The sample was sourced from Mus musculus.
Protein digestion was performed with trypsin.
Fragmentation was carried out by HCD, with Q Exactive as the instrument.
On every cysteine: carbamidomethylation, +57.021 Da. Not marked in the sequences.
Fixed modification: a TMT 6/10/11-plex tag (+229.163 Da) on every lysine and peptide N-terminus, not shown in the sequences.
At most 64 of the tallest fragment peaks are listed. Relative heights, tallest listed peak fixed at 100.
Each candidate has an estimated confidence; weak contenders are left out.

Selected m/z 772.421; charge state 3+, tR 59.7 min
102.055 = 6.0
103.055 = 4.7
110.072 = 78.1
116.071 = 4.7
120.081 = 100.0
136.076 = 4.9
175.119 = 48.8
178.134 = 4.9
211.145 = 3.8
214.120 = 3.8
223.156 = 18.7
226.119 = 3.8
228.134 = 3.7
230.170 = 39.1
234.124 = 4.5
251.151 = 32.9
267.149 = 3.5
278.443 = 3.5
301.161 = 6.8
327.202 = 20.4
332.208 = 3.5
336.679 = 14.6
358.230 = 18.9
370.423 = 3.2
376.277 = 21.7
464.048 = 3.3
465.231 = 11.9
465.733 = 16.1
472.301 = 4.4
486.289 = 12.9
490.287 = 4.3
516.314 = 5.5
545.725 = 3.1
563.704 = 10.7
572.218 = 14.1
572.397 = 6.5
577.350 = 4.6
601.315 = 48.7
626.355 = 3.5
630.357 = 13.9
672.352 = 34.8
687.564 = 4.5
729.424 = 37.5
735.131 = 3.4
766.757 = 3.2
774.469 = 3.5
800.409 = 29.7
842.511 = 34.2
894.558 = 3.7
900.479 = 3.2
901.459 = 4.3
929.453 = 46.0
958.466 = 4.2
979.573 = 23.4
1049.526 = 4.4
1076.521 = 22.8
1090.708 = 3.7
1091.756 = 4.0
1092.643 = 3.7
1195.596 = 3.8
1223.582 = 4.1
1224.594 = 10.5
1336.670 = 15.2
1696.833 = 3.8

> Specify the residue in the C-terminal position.
Arginine, written R.

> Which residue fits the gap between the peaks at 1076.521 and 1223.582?
A difference of 147.061 is observed; it matches phenylalanine (F), residue mass 147.068.

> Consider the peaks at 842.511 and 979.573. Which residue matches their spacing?
A residue mass of 137.059, that of histidine (H), matches the observed gap of 137.062.

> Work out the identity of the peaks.
y1 +R at 175.119, y4 +LVE at 516.314, y5 +N at 630.357, y6 +V at 729.424, y7 +L at 842.511, y8 +H at 979.573, y8^2 at 490.287, y9 +L at 1092.643, b1 +Q at 358.230, b2 +Q at 486.289, b3 +D at 601.315, b4 +A at 672.352, b5 +Q at 800.409, b6 +E at 929.453, b7 +F at 1076.521, b8 +F at 1223.582, b9 +L at 1336.670, b13^2 at 900.479, a6 at 901.459, a8 at 1195.596, int. VN at 214.120, int. LH-CO at 223.156, int. NL at 228.134, int. LH at 251.151, int. LVN at 327.202, imm. E at 102.055, imm. H at 110.072, imm. F at 120.081, cleaved tag at 230.170

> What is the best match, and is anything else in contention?
  QQDAQEFFLHLVNLVER: 0.99